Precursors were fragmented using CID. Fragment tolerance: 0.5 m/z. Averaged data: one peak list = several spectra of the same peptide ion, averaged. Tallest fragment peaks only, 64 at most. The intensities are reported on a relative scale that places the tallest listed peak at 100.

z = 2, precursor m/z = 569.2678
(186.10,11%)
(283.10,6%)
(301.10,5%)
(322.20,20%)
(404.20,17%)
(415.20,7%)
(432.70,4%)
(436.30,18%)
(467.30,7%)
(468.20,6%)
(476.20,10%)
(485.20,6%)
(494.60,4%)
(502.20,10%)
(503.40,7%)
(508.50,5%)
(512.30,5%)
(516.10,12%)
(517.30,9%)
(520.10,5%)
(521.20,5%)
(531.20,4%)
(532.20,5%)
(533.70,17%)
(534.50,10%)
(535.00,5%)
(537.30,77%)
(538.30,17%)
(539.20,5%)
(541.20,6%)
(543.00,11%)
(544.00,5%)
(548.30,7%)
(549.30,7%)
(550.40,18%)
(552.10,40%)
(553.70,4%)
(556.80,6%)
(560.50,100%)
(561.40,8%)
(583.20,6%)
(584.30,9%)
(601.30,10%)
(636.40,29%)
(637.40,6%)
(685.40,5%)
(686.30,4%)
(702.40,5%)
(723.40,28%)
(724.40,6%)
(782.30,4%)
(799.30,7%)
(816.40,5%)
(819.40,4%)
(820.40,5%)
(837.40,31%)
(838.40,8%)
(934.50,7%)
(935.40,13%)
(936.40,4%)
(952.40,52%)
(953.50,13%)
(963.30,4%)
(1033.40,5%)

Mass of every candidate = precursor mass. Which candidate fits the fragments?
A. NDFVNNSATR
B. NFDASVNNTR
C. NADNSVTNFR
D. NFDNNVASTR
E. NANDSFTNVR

C = NADNSVTNFR. Per candidate, the matched b and y ions number 4 for A, 3 for B, 16 for C, 3 for D and 9 for E.

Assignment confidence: high
Interpreted peaks: {"b2+": 186.10, "b3-H2O+": 283.10, "b3+": 301.10, "y2+": 322.20, "b4+": 415.20, "y3+": 436.30, "b5-NH3+": 485.20, "b5+": 502.20, "y9++": 512.30, "y4+": 537.30, "y4+ isotope": 538.30, "p-H2O++": 560.50, "b6-H2O+": 583.20, "b6-NH3+": 584.30, "b6+": 601.30, "y5+": 636.40, "y5+ isotope": 637.40, "b7+": 702.40, "y6+": 723.40, "y6+ isotope": 724.40, "b8-NH3+": 799.30, "b8+": 816.40, "y7-H2O+": 819.40, "y7-NH3+": 820.40, "y7+": 837.40, "y7+ isotope": 838.40, "y8-H2O+": 934.50, "y8-NH3+ or a9+": 935.40, "y8+": 952.40, "y8+ isotope": 953.50, "b9+": 963.30}